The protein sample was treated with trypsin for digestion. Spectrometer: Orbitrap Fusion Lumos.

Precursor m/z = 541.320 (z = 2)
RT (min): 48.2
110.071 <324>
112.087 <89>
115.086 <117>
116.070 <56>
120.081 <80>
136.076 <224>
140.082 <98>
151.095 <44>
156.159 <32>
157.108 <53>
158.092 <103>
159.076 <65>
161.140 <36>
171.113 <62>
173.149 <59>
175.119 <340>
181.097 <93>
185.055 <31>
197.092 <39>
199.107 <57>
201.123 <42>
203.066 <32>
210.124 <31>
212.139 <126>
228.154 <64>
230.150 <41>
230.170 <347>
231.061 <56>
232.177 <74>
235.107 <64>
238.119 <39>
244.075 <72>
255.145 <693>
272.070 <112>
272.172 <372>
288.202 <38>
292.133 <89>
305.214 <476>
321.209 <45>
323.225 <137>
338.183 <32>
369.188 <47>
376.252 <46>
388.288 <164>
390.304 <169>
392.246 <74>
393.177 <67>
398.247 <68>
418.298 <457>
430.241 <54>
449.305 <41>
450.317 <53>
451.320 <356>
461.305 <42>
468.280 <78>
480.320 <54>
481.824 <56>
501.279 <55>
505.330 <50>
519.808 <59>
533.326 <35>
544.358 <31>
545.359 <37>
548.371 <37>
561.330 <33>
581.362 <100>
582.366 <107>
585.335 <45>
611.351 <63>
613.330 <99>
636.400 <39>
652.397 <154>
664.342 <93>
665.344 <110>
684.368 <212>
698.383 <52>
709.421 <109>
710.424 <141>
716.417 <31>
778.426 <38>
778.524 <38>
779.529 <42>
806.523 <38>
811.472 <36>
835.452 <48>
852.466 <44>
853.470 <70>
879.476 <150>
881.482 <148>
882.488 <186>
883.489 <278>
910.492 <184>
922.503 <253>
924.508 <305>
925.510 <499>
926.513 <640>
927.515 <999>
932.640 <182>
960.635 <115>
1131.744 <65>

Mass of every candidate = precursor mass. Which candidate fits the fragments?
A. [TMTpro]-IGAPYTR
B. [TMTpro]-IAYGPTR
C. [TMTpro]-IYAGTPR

C fits best. Ion matches (b and y): 3 for A, 6 for B and 9 for C.

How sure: 99%
Identified fragments:
255.145,y2-17
305.214,whole tag
418.298,b1
272.172,y2
175.119,y1
136.076,Imm-Y
390.304,a1
652.397,b3
709.421,b4
158.092,y1-17
581.362,b2
664.342,y6
112.087,Imm-R-17
393.177,int YAGT
501.279,y5
430.241,y4
157.108,y1-18